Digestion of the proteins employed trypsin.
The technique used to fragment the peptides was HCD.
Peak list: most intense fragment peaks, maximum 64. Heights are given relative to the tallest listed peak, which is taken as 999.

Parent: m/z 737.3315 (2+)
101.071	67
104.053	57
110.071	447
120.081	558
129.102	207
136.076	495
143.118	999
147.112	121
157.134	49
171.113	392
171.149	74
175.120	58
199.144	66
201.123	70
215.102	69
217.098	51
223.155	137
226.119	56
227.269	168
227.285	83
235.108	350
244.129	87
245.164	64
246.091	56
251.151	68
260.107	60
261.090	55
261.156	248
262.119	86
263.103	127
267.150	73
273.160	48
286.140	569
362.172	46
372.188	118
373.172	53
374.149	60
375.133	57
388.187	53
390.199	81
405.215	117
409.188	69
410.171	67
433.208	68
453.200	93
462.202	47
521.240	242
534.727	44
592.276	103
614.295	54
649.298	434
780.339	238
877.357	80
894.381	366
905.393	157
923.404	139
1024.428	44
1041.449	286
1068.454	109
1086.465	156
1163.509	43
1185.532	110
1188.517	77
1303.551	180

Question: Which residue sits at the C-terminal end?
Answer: Lysine (K).

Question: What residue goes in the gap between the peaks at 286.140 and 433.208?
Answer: The gap amounts to 147.068; the matching residue is phenylalanine (F) at residue mass 147.068.

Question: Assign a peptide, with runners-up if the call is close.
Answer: AVDFFNMGAMENK (99%)

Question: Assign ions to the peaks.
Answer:
143.12  a2
286.14  b3
120.08  imm F
649.30  y6
171.11  b2
894.38  y8
235.11  DF-CO internal
1041.45  y9
261.16  y2
521.24  y4
780.34  y7
129.10  y1-H2O
1303.55  y11
263.10  DF internal
147.11  y1
372.19  y3-H2O
405.22  a4
592.28  y5
244.13  y2-NH3
262.12  FN internal
390.20  y3
877.36  y8-NH3
1188.52  y10
409.19  FFN internal
215.10  VD internal
433.21  b4
410.17  DFF internal
260.11  MGA internal
374.15  NMGA internal
375.13  MEN internal
104.05  imm M
246.09  NM internal
261.09  ME internal
373.17  y3-NH3
362.17  VDF internal
1024.43  y9-NH3